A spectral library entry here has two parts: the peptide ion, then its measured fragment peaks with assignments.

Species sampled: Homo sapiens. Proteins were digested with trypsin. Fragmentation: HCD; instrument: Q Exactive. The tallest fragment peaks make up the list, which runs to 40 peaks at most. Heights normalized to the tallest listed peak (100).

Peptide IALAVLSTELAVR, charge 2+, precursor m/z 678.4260
1128.5916: 9
1127.6254: 17
1058.6447: 11
987.5923: 14 = y9+
981.5281: 21
980.5444: 62
979.5444: 22
889.5133: 9
888.5239: 28 = y8+
883.4882: 13
775.4410: 22 = y7+
770.3978: 22
769.3995: 15
606.3253: 9
507.2648: 14
490.7709: 15
473.2767: 9
375.2053: 13
374.2114: 10
330.1832: 10
321.1780: 9
298.2163: 10 = b3+
249.1628: 15
243.1389: 10
228.1368: 100
215.1411: 13
211.1470: 10
211.1073: 16
200.1417: 9
185.1302: 23 = b2+
183.1516: 11
183.1145: 11
175.1211: 13 = y1+
159.0943: 17
157.1350: 10 = a2+
147.1154: 14
136.0771: 42
129.1037: 22
120.0821: 32
110.0722: 10
Confidence: 99%